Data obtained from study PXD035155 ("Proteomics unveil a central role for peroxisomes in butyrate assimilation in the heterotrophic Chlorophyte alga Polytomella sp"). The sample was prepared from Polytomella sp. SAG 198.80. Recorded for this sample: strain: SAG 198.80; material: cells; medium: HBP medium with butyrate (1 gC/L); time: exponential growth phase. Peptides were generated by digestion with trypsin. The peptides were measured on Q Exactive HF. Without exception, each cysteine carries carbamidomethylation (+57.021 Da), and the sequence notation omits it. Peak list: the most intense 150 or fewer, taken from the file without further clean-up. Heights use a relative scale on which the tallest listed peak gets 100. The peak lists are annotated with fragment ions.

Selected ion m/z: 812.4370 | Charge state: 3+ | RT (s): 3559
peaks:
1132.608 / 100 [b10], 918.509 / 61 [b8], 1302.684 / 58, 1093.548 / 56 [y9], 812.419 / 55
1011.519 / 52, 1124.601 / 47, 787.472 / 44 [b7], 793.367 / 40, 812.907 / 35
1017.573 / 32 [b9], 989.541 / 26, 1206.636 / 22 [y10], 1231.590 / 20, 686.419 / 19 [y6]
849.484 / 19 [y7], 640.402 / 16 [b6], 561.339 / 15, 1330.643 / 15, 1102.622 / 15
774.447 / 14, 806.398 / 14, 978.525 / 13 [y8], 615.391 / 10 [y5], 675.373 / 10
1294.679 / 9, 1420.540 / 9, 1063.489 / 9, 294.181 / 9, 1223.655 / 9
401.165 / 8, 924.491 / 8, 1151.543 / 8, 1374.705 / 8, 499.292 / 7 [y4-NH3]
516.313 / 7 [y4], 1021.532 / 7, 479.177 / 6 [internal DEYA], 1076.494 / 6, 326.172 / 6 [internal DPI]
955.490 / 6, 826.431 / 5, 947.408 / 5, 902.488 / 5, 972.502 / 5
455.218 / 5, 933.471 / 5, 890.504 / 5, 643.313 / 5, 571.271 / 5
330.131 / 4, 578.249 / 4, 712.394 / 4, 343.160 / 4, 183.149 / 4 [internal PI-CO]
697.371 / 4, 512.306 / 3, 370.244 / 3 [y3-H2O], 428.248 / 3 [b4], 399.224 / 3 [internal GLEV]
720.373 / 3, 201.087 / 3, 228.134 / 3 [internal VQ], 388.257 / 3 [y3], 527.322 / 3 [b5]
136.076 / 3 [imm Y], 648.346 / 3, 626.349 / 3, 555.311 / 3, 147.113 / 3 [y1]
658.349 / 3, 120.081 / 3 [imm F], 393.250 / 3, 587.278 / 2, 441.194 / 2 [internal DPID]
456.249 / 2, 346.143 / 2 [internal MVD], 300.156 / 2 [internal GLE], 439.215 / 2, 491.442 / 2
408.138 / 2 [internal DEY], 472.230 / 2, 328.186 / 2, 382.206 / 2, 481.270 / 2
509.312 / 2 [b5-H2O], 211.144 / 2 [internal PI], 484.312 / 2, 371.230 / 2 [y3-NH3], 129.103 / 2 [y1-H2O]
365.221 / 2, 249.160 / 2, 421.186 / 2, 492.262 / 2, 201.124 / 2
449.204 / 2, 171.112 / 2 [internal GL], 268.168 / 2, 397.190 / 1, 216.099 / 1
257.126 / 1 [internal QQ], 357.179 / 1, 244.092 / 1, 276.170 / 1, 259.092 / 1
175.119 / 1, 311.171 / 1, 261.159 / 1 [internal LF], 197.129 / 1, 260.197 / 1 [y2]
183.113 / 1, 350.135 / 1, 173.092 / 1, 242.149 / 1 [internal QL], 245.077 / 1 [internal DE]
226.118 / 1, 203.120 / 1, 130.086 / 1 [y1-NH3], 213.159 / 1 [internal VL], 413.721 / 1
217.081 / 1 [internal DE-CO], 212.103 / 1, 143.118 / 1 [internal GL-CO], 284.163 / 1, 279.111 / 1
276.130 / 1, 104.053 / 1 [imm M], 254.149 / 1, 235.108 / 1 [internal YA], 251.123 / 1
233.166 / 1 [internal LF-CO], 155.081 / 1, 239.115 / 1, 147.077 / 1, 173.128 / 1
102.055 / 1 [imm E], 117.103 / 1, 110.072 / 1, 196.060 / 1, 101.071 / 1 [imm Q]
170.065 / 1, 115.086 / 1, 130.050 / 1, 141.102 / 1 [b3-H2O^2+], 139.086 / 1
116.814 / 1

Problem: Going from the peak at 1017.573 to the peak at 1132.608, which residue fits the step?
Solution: Difference 115.035, in line with aspartate (D) (residue mass 115.027).

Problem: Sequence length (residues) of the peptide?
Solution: The peptide has 21 residues.

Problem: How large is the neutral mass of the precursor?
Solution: M = (m/z − 1.00728) × 3 = 2434.289 Da.

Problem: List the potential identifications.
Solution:
1. KGLEVLFMVDPIDEYAVQQLK (confidence 0.99)

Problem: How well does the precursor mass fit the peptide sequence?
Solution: The theoretical value, m/z 812.4345, yields a relative error of +3.0 ppm.

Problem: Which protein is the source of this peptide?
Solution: Histidine kinase/HSP90-like ATPase domain-containing protein (PPAR00522_LOCUS4329, A0A7S0YC02, Polytomella parva), residues 483 to 503.

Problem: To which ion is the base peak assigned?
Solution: At m/z 1132.608 the ion is b10, which denotes the first 10 residues (KGLEVLFMVD), charge 1+.